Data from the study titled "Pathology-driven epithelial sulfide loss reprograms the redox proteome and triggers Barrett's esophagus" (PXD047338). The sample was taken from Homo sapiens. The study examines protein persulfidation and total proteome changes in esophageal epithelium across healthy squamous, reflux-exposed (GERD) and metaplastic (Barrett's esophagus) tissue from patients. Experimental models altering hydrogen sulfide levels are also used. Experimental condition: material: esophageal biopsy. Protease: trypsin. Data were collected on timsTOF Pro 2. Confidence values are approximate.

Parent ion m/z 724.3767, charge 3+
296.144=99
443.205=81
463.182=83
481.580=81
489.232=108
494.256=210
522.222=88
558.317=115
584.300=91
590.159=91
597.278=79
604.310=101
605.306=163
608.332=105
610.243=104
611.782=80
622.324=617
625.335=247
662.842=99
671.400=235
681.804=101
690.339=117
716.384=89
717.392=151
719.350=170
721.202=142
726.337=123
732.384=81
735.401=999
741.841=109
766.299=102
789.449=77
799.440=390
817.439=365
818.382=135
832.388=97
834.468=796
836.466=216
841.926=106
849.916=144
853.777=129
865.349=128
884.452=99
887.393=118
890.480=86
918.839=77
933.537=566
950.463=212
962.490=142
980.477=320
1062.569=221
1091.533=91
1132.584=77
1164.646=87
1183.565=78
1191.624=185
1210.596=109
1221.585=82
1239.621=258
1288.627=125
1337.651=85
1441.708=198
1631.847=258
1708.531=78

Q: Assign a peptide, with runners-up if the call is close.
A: FILVENTYEEVVLQTVM(+15.99)K (99%)

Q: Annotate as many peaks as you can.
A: {"494.256": "y4", "558.317": "y5-CH4SO", "604.310": "y5-H2O", "605.306": "y5-NH3", "622.324": "y5", "671.400": "y6-CH4SO", "716.384": "b6", "717.392": "y6-H2O", "719.350": "y12-H2O++", "735.401": "y6", "789.449": "a7", "799.440": "b7-H2O", "817.439": "b7", "834.468": "y7", "849.916": "y14++", "933.537": "y8", "962.490": "b8-H2O", "1062.569": "y9", "1091.533": "b9-H2O", "1191.624": "y10", "1221.585": "b10-NH3", "1337.651": "b11"}

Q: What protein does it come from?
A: Protein Niban 2 (NIBAN2, Q96TA1), residues 530 to 547.